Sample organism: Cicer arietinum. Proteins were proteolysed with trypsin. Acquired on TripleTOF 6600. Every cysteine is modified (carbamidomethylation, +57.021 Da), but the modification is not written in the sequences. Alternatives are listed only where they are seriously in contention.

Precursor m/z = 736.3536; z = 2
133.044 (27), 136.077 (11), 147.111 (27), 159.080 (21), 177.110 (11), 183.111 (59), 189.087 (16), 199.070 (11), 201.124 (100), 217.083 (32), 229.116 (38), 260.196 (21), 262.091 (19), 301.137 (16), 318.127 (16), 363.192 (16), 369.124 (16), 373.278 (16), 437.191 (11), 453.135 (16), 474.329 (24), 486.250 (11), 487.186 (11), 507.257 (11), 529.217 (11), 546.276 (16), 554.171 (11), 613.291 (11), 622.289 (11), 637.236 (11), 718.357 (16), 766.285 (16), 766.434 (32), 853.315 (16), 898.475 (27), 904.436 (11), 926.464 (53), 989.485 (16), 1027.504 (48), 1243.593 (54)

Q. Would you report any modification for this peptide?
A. Nope.

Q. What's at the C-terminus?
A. That is lysine (K).

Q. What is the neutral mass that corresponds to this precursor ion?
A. Neutral mass: 1470.693 Da; formula: (m/z − 1.00728) × 2.

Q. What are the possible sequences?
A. {"EVSETCYETILK": 0.99}

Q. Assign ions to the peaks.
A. {"147.111": "y1", "260.196": "y2", "373.278": "y3", "474.329": "y4", "766.434": "y6", "926.464": "y7", "1027.504": "y8", "1243.593": "y10", "622.289": "y10(2+)", "229.116": "b2", "613.291": "y10-H2O(2+)", "201.124": "a2", "189.087": "internal-SE-CO", "199.070": "internal-SE-H2O", "217.083": "internal-SE", "318.127": "internal-SET", "133.044": "imm. C(cam)", "136.077": "imm. Y"}

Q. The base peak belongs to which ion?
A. You are looking at a2 at m/z 201.124, which corresponds to the first 2 residues (EV), charge 1+, minus CO.

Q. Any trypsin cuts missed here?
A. Zero missed sites.